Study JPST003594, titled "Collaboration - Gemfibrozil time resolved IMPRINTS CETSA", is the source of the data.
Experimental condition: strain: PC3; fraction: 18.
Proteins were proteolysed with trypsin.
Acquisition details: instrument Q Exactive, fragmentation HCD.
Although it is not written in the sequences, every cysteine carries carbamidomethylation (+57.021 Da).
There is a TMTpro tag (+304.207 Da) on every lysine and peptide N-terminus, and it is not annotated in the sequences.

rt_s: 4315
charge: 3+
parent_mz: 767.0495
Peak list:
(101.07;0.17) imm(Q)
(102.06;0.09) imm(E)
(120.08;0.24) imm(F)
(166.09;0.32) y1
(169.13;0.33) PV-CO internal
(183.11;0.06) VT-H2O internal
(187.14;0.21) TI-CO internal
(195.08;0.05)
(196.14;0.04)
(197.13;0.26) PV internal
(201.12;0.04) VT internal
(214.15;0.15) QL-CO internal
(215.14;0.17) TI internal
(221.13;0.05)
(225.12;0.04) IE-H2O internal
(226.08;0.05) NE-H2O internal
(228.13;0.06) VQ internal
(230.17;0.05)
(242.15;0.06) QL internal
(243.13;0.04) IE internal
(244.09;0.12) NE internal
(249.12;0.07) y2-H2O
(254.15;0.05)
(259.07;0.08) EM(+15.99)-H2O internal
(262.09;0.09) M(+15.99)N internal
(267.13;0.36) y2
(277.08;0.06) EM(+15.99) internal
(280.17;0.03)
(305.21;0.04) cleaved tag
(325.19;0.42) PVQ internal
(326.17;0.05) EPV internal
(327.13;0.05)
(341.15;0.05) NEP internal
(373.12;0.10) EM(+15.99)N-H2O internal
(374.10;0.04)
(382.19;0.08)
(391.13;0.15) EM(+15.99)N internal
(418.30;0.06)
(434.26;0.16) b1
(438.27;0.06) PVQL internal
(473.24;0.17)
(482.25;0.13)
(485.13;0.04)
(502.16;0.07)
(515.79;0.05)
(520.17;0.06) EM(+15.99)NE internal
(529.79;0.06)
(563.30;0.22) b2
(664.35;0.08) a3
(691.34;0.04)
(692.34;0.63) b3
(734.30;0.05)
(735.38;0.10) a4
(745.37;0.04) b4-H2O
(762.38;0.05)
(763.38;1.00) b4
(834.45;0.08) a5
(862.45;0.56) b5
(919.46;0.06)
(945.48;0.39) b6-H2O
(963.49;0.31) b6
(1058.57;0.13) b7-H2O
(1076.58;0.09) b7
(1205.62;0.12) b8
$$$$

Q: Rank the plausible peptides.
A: EEEAVTIEM(+15.99)NEPVQLTF (prob. 99%)

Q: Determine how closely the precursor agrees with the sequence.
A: The m/z should be 767.0493 in theory, so the error is +0.2 ppm.

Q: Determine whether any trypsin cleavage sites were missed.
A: No missed sites.

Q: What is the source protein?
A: Proliferating cell nuclear antigen (PCNA, P12004), residues 191 to 207.